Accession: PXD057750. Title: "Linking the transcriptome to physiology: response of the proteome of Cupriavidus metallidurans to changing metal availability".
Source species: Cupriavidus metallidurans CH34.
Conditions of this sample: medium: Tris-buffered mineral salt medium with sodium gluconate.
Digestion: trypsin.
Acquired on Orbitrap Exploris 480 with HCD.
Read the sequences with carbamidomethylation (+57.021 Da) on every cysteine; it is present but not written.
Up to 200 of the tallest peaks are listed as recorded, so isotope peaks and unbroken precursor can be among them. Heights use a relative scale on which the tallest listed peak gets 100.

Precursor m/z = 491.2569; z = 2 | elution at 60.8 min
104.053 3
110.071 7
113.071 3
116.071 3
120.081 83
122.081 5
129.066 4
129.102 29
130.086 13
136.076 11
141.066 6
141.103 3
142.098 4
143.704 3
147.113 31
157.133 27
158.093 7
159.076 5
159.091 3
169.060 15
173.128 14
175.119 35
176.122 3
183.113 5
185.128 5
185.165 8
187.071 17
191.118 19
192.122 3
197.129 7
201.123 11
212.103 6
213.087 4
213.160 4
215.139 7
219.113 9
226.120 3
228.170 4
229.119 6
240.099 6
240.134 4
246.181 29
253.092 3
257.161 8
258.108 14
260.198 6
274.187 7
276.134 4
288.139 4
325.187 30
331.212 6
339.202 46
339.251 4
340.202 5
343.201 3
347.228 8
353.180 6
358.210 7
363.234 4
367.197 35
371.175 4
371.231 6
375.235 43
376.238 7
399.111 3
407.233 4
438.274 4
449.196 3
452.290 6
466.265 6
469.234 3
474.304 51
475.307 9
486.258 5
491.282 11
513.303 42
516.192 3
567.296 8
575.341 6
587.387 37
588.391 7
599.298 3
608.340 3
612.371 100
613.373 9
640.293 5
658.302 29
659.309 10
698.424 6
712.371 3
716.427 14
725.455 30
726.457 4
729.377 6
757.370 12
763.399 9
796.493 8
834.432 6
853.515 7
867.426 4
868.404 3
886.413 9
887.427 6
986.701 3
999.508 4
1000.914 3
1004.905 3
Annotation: y1 +K (147.113), y2 +L (260.198), y3 +S (347.228), y5 +VE (575.341), y7 +GM (763.399), y8 +A (834.432), b2 +FA (219.113), b3 +G (276.134), y1-18 (129.102), y1-17 (130.086), a2 (191.118), immonium M (104.053), immonium F (120.081), a2 M+1 (192.122)
Top hit: FAGMVESLK
Confidence in the match: 90%
Lower-ranked matches: nothing close
Modified residues: none
Monoisotopic mass: 980.5001 Da
Error: -0.9 ppm
Share of listed intensity explained: 18%
Bonds covered: 7 of 8
Cleavage: one end was not made by the enzyme
Order taken from the database: V5-E6